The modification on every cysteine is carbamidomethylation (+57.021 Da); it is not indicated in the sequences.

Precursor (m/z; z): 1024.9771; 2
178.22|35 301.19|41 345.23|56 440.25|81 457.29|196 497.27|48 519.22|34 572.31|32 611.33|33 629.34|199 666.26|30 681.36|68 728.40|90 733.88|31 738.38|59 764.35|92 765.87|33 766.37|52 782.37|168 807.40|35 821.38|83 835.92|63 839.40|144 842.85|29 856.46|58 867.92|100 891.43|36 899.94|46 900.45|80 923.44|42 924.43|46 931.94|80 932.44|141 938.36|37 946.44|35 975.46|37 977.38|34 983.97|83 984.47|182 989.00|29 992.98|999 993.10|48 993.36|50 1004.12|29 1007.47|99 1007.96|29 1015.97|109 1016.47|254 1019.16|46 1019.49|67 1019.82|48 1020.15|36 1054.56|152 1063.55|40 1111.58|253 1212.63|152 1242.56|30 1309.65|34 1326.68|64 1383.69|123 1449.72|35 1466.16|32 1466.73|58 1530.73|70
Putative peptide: GEQGFM[+15.9949]GNTGPTGAVGDRGPK (confidence 99%)
PTMs: oxidation on M6 | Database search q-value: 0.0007 | Source protein: Collagen alpha-2(IV) chain (COL4A2, P08572) | Taxon: Homo sapiens
What each peak is: 301.19 (y3), 457.29 (y4), 519.22 (b5), 572.31 (y5), 611.33 (y6-H2O), 629.34 (y6), 666.26 (b6), 728.40 (y7), 765.87 (y16²⁺), 766.37 (y16²⁺ iso1), 807.40 (y17-CH4SO²⁺), 835.92 (y18-CH4SO²⁺), 839.40 (y17²⁺), 856.46 (y9), 867.92 (y18²⁺), 899.94 (y19-CH4SO²⁺), 900.45 (y19-CH4SO²⁺ iso1), 923.44 (y19-NH3²⁺), 931.94 (y19²⁺), 932.44 (y19²⁺ iso1), 938.36 (b9), 977.38 (b10-H2O), 992.98 (precursor-CH4SO²⁺), 1015.97 (precursor-H2O²⁺), 1016.47 (precursor-NH3²⁺), 1054.56 (y11), 1111.58 (y12), 1212.63 (y13), 1309.65 (y14-NH3), 1326.68 (y14), 1383.69 (y15), 1466.73 (y16-CH4SO), 1530.73 (y16)

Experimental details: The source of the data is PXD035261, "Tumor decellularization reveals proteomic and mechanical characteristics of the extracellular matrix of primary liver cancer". Species of origin: Homo sapiens. Proteolytic enzyme: trypsin. Mass spectrometer Orbitrap Fusion Lumos, fragmentation HCD.